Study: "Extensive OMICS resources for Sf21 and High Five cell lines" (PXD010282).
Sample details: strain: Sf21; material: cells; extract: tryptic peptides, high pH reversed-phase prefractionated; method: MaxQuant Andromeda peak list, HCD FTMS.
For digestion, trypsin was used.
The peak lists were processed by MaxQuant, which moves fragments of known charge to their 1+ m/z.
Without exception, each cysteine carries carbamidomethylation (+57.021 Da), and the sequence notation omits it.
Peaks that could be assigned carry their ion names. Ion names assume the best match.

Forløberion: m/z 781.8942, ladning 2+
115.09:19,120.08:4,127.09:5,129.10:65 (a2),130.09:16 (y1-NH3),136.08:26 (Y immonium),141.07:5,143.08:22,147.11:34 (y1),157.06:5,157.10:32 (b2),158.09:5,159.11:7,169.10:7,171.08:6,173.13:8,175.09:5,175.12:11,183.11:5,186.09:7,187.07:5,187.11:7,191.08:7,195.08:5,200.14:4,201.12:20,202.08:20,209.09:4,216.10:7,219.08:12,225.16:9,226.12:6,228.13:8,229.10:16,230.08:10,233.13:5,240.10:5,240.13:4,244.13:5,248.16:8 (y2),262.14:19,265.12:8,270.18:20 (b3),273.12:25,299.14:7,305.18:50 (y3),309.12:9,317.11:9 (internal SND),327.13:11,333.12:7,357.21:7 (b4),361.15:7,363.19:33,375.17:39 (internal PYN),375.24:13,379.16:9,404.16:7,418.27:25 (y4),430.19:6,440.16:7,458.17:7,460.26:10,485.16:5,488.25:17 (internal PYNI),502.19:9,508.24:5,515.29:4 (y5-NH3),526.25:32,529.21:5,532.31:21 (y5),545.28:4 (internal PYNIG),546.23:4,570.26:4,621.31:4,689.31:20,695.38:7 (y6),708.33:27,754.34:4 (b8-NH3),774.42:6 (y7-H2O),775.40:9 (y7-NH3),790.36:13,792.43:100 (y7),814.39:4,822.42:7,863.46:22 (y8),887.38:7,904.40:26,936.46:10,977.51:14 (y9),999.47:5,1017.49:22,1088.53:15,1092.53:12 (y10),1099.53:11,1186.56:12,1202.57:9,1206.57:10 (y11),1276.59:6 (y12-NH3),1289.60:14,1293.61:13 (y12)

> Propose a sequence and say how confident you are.
  GVLSNDNAPYNIGTK: 99%